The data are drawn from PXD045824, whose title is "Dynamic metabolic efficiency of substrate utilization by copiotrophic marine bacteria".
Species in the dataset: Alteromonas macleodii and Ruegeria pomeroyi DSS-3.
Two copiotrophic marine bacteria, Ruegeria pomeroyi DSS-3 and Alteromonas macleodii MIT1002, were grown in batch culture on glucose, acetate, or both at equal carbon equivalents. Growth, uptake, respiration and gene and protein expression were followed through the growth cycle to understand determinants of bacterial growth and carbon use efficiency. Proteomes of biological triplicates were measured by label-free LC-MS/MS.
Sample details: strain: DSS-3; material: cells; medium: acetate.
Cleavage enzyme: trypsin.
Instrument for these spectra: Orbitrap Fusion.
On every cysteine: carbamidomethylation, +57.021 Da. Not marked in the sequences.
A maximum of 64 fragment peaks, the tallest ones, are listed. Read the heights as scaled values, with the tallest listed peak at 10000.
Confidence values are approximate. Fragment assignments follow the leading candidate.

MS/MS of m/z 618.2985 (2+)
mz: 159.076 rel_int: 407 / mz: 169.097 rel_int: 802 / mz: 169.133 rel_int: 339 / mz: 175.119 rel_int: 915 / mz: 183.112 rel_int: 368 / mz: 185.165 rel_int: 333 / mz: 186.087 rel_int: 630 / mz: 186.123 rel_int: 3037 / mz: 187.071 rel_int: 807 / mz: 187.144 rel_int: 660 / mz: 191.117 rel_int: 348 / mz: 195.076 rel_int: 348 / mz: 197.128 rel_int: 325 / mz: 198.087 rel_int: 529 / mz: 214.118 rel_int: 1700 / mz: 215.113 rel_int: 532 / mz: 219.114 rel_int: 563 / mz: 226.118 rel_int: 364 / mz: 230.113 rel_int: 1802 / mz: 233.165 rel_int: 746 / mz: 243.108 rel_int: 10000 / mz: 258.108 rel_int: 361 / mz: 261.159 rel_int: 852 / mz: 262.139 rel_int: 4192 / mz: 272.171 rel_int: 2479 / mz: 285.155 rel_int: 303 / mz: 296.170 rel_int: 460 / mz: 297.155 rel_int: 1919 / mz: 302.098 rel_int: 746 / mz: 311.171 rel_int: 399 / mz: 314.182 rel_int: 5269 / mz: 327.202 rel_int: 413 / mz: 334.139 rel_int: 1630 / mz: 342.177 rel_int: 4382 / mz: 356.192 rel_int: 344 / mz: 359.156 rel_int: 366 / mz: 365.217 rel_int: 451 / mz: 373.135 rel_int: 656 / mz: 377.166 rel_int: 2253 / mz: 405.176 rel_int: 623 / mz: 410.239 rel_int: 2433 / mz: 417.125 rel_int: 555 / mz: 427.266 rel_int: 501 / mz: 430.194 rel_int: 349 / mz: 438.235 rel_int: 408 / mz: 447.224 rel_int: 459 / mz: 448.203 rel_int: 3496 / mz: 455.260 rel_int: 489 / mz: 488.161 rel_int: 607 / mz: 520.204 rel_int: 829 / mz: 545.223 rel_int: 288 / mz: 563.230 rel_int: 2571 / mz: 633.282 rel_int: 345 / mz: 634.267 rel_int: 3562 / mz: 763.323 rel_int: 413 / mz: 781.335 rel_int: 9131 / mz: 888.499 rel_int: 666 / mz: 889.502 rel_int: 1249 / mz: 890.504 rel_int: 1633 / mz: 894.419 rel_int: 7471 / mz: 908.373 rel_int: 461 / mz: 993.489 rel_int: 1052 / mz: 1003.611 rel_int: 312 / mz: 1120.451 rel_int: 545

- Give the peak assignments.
  b3 = 243.108 | y7 = 781.335 | y8 = 894.419 | a4 = 314.182 | b4 = 342.177 | y2 = 262.139 | y6 = 634.267 | y4 = 448.203 | internal NV-28 = 186.123 | y5 = 563.230 | y3 = 377.166 | internal NV = 214.118 | internal FAD = 334.139 | y9 = 993.489 | internal IF = 261.159 | internal AD = 187.071 | internal DAD = 302.098 | internal IF-28 = 233.165 | internal ADAD = 373.135 | internal AN = 186.087 | internal FADA = 405.176 | internal FA = 219.114 | internal DADD = 417.125 | a3 = 215.113 | a5 = 427.266 | b5 = 455.260 | internal IFAD = 447.224 | internal NVI = 327.202 | y7-18 = 763.323 | b5-17 = 438.235 | internal AD-28 = 159.076 | y3-18 = 359.156 | internal ADA = 258.108 | y4-18 = 430.194 | internal FA-28 = 191.117 | internal ANV = 285.155 | y5-18 = 545.223

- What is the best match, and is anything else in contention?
  GANVIFADADDK
Probability: 99%

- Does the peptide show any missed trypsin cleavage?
  Zero.

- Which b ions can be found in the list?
  b3, b4 and b5.